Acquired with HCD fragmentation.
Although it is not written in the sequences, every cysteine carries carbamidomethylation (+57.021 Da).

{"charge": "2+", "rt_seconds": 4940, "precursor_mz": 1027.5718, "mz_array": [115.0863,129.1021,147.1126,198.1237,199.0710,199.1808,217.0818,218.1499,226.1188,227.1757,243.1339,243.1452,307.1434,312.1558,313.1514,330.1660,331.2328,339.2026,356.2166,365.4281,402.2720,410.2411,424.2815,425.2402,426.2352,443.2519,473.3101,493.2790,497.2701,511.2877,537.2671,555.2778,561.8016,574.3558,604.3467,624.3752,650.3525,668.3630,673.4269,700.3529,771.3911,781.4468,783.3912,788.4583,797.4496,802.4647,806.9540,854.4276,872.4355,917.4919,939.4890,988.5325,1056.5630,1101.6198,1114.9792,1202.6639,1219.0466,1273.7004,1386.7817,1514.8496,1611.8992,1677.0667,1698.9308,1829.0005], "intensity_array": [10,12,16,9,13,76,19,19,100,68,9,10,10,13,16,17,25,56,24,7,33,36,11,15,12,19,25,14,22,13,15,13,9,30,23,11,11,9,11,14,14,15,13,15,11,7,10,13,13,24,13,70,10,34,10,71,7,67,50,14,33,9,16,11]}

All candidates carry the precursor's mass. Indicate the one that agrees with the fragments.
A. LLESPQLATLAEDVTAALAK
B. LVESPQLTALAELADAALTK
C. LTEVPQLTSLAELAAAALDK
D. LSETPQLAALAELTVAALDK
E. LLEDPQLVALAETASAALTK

A, namely LLESPQLATLAEDVTAALAK.

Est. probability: 0.99
Marked peaks: 147.1126 = y1 +K; 218.1499 = y2 +A; 331.2328 = y3 +L; 402.2720 = y4 +A; 473.3101 = y5 +A; 574.3558 = y6 +T; 673.4269 = y7 +V; 788.4583 = y8 +D; 917.4919 = y9 +E; 988.5325 = y10 +A; 1101.6198 = y11 +L; 1202.6639 = y12 +T; 1273.7004 = y13 +A; 1386.7817 = y14 +L; 1514.8496 = y15 +Q; 1611.8992 = y16 +P; 1698.9308 = y17 +S; 227.1757 = b2 +LL; 356.2166 = b3 +E; 443.2519 = b4 +S; 668.3630 = b6 +PQ; 781.4468 = b7 +L; 129.1021 = y1-H2O; 797.4496 = y16-H2O 2+; 425.2402 = b4-H2O; 650.3525 = b6-H2O; 199.1808 = a2; 198.1237 = int PQ-CO; 199.0710 = int ES-H2O; 217.0818 = int ES; 226.1188 = int PQ; 243.1339 = int LE; 312.1558 = int LES-H2O; 313.1514 = int SPQ; 330.1660 = int LES; 339.2026 = int PQL; 410.2411 = int PQLA; 426.2352 = int SPQL; 511.2877 = int PQLAT; 624.3752 = int PQLATL